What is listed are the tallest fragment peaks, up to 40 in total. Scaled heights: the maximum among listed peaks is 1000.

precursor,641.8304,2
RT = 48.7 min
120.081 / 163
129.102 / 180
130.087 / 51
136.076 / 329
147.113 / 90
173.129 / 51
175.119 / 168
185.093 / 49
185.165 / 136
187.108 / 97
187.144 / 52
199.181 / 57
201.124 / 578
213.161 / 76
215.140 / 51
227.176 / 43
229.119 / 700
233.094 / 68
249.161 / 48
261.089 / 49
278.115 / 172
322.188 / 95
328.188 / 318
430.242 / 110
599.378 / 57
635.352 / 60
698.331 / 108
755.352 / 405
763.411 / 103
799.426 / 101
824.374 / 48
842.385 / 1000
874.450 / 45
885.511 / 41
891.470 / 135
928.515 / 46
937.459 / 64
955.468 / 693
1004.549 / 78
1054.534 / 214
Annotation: 175.119 (y1 +R), 322.188 (y2 +F), 698.331 (y6), 755.352 (y7 +G), 842.385 (y8 +S), 955.468 (y9 +L), 1054.534 (y10 +V), 229.119 (b2 +N(+0.98)I), 328.188 (b3 +V), 824.374 (y8-H2O), 937.459 (y9-H2O), 201.124 (a2), 185.165 (internal-IV-CO), 213.161 (internal-IV), 233.094 (internal-TM), 120.081 (immonium F)
Hits:
- N(+0.98)IVLSGGSTMFR: 0.95
Modified residues: deamidation on N1; Calculated mass: 1281.6387 Da; Intensity explained: 70%; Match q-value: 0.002; Order taken from the database: N1-I2, G7-M10

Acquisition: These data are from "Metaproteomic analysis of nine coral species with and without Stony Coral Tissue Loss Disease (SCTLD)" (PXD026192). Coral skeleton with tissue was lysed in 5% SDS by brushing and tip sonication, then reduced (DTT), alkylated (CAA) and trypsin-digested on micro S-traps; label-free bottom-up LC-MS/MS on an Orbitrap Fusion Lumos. Proteins were digested with trypsin. For these measurements the instrument was Orbitrap Fusion Lumos.